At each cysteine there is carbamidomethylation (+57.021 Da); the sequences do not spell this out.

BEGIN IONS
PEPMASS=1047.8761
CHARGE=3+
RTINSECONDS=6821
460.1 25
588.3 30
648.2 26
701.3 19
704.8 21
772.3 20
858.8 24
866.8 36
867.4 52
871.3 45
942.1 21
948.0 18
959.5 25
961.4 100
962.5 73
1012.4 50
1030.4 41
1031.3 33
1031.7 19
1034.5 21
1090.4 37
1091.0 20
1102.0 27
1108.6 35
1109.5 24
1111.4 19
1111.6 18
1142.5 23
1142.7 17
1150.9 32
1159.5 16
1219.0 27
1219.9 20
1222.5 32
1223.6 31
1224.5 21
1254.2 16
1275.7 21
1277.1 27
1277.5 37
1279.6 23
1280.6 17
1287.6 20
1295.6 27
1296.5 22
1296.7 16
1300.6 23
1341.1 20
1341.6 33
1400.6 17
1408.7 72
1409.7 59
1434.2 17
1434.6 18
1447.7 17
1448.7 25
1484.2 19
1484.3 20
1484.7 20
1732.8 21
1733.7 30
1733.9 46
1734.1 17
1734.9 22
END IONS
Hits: {"SVHPYEVAEVIALPVEQGN(deam)FPYLQWVR": 0.75, "SVHPYEVAEVIALPVEQGNFPYLQWVR isolated at M+1": 0.15, "SVHPYEVAEVIALPVEQ(deam)GNFPYLQWVR": 0.10}
Source protein: Protein CutA (CUTA, O60888) | Position in protein: 139-165 | Organism: Homo sapiens | Precursor neutral mass: 3140.606 Da
Annotation (best match): 460.1 -> y3, 588.3 -> y4, 701.3 -> y5, 961.4 -> y7, 1108.6 -> y8, 1223.6 -> y9, 1280.6 -> y10, 1408.7 -> y11, 1733.7 -> y14, 959.5 -> y16++, 1279.6 -> y22++, 1012.4 -> b9, 1111.4 -> b10, 1295.6 -> b12, 648.2 -> b12++, 1091.0 -> b20++, 1277.5 -> b23++, 1341.6 -> b24++, 1434.6 -> b25++, 1484.3 -> b26++, 704.8 -> b13++ or y11++, 867.4 -> y14++ or b16++, 962.5 -> y7 isotope, 1109.5 -> y8 isotope, 1296.5 -> b12 isotope

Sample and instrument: Derived from Homo sapiens. Freeze-dried pulp lysed in urea/thiourea by ultrasonication, filtered (3K), reduced, alkylated, trypsin digested, C18 StageTip desalted; 1 ug peptides on nanoLC (C18, 120 min gradient) with LTQ Orbitrap Elite, label-free. The sample: material: dental pulp. The digesting enzyme was trypsin. The instrument in this experiment was LTQ Orbitrap Elite; ions were fragmented by CID. Fragment masses are of low resolution, good to about 0.5 m/z.